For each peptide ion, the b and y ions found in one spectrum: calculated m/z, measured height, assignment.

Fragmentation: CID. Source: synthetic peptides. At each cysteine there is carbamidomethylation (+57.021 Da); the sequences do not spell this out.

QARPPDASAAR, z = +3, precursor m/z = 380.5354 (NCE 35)
[
368.690|100 b7^2
317.193|30 y3
404.225|23 y4
475.262|18 y5
470.752|15 y9^2
175.119|12 y1
246.156|12 y2
238.135|8 y5^2
202.616|6 y4^2
506.270|5 y10^2
159.100|4 y3^2
333.172|4 b6^2
392.701|3 y8^2
356.204|3 b3
344.175|2 y7^2
275.658|2 b5^2
412.206|2 b8^2
453.257|2 b4
200.103|2 b2
590.289|2 y6
227.132|2 b4^2
483.244|1 b10^2
550.310|1 b5
736.374|1 b7
687.342|1 y7
784.395|1 y8
665.337|1 b6
]

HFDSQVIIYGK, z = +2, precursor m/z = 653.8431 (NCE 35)
[
1022.552|100 y9
1169.620|53 y10
940.489|52 b8
367.198|44 y3
285.135|43 b2
827.405|42 b7
480.282|29 y4
907.525|28 y8
714.321|26 b6
1103.552|22 b9
593.366|15 y5
400.162|9 b3
204.134|8 y2
1160.573|8 b10
692.434|8 y6
615.252|7 b5
820.493|5 y7
470.748|4 b8^2
487.194|4 b4
357.664|2 b6^2
585.314|1 y10^2
552.280|1 b9^2
454.266|1 y8^2
346.721|1 y6^2
297.186|1 y5^2
308.130|1 b5^2
]

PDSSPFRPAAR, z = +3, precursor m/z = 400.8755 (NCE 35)
[
494.770|100 y9^2
407.738|10 y7^2
451.254|8 y8^2
213.087|8 b2
414.246|4 y4
175.119|2 y1
300.119|2 b3
394.190|1 b7^2
387.151|1 b4
513.754|1 b10^2
359.211|1 y6^2
442.717|1 b8^2
285.677|1 y5^2
484.204|1 b5
207.627|1 y4^2
478.235|1 b9^2
814.468|1 y7
317.193|1 y3
246.156|1 y2
717.415|1 y6
570.347|1 y5
787.373|1 b7
631.272|1 b6
159.100|1 y3^2
884.426|1 b8
955.463|1 b9
988.532|1 y9
901.500|1 y8
]

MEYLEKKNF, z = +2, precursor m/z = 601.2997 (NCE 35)
[
471.258|100 y7^2
518.760|85 b8^2
941.509|42 y7
536.319|41 y4
778.446|35 y6
261.090|32 b2
424.154|32 b3
922.470|29 b7
665.362|28 y5
537.238|23 b4
666.280|21 b5
408.224|18 y3
280.129|9 y2
535.779|8 y8^2
1070.552|5 y8
794.375|4 b6
389.727|4 y6^2
461.739|2 b7^2
1036.513|2 b8
397.691|2 b6^2
]

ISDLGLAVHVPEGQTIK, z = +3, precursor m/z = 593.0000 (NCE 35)
[
788.938|100 y15^2
674.883|80 y13^2
675.367|80 y6
832.454|53 y16^2
731.425|20 y14^2
772.420|18 y7
646.372|13 y12^2
554.311|12 y10^2
316.150|11 b3
504.777|10 y9^2
429.234|8 b4
503.290|6 b10^2
386.714|6 y7^2
201.123|6 b2
453.756|4 b9^2
670.377|4 b7
486.256|3 b5
489.303|3 y4
871.488|3 y8
906.504|3 b9
769.445|2 b8
436.248|2 y8^2
546.325|2 y5
551.816|1 b11^2
1008.547|1 y9
1005.573|1 b10
759.402|1 b15^2
599.340|1 b6
616.338|1 b12^2
708.878|1 b14^2
260.197|1 y2
245.155|1 y4^2
338.187|1 y6^2
815.944|1 b16^2
1517.796|1 b15
1107.616|1 y10
1102.625|1 b11
361.245|1 y3
]

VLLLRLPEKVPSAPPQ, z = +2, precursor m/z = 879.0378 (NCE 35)
[
1416.894|100 b13
1161.772|91 b10
341.182|67 y3
596.304|47 y6
1162.647|35 y11
1062.703|18 b9
708.513|15 b6
805.566|13 b7
806.003|13 b15^2
695.372|11 y7
934.608|11 b8
595.429|11 b5
1049.563|8 y10
823.467|7 y8
757.477|7 b14^2
412.219|7 y4
412.237|7 y8^2
716.420|3 y13^2
629.916|3 b11^2
772.962|2 y14^2
829.504|2 y15^2
1513.946|2 b14
1345.857|2 b12
1318.748|2 y12
1258.825|2 b11
659.878|2 y12^2
673.432|1 b12^2
952.510|1 y9
326.244|1 b3
499.251|1 y5
439.328|1 b4
581.390|1 b10^2
1431.832|1 y13
1544.916|1 y14
1610.999|1 b15
581.827|1 y11^2
244.129|1 y2
525.285|1 y10^2
476.759|1 y9^2
1658.000|1 y15
467.808|1 b8^2
]

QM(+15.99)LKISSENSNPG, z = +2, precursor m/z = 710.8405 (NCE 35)
[
624.798|100 b11^2
1248.589|84 b11
673.324|19 b12^2
287.135|17 y3
791.317|15 y8
617.253|14 y6
488.210|12 y5
933.471|12 b8
1145.580|12 y11
630.364|11 b5
904.401|10 y9
517.280|10 b4
1047.514|7 b9
1032.496|7 y10
1134.546|7 b10
389.185|7 b3
804.428|5 b7
374.167|4 y4
567.777|4 b10^2
276.101|4 b2
704.285|4 y7
717.396|2 b6
573.293|2 y11^2
524.261|2 b9^2
467.239|1 b8^2
359.202|1 b6^2
1292.615|1 y12
]